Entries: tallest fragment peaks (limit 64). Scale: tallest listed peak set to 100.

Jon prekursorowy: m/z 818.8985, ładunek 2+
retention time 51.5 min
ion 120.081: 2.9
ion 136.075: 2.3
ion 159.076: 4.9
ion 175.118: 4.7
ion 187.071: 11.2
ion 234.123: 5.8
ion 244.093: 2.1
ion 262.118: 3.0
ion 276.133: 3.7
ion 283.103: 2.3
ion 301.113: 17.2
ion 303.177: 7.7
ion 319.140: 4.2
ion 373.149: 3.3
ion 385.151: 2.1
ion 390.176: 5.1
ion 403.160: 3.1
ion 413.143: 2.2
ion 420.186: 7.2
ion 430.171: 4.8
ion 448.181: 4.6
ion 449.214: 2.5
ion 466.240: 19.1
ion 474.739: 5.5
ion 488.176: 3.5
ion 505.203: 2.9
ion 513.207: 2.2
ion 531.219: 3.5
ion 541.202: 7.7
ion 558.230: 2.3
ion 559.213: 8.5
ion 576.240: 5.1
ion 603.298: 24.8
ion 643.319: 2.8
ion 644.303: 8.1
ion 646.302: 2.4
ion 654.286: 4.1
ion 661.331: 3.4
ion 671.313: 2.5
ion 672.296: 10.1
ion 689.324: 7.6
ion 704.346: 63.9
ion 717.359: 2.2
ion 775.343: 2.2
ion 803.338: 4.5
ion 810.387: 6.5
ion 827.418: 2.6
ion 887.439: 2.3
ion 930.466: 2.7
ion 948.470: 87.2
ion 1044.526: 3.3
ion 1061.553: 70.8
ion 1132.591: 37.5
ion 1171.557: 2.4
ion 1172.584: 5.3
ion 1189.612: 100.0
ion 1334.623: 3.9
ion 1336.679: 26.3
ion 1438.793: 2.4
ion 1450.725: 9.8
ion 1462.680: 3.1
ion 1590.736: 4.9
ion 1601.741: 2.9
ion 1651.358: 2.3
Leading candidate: GENFGALMITHYQR
Probability: 0.99
Modified residues: none
Bond coverage: 11 of 13
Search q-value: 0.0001
Precursor neutral mass: 1635.782 Da
Peak identities: 175.118 -> y1, 303.177 -> y2, 466.240 -> y3, 603.298 -> y4, 704.346 -> y5, 948.470 -> y7, 474.739 -> y7^2, 1061.553 -> y8, 1132.591 -> y9, 1189.612 -> y10, 1336.679 -> y11, 1450.725 -> y12, 187.071 -> b2, 301.113 -> b3, 448.181 -> b4, 505.203 -> b5, 576.240 -> b6, 689.324 -> b7, 1171.557 -> b11, 1334.623 -> b12, 1462.680 -> b13, 449.214 -> y3-NH3, 930.466 -> y7-H2O, 1044.526 -> y8-NH3, 1172.584 -> y10-NH3, 717.359 -> y12-NH3^2, 283.103 -> b3-H2O, 430.171 -> b4-H2O, 488.176 -> b5-NH3, 558.230 -> b6-H2O, 559.213 -> b6-NH3, 671.313 -> b7-H2O, 672.296 -> b7-NH3, 803.338 -> b8-NH3, 159.076 -> a2, 420.186 -> a4, 661.331 -> a7, 810.387 -> parent-NH3^2, 234.123 -> internal-NF-CO, 244.093 -> internal-EN, 262.118 -> internal-NF, 276.133 -> internal-FGA, 319.140 -> internal-NFG, 390.176 -> internal-NFGA, 120.081 -> Imm-F, 136.075 -> Imm-Y

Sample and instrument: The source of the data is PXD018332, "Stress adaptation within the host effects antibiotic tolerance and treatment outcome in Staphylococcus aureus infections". Derived from Staphylococcus aureus. Sample conditions: extract: insoluble protein fraction, trypsin digest. The peptides come from proteins digested with trypsin. Measured on Q Exactive.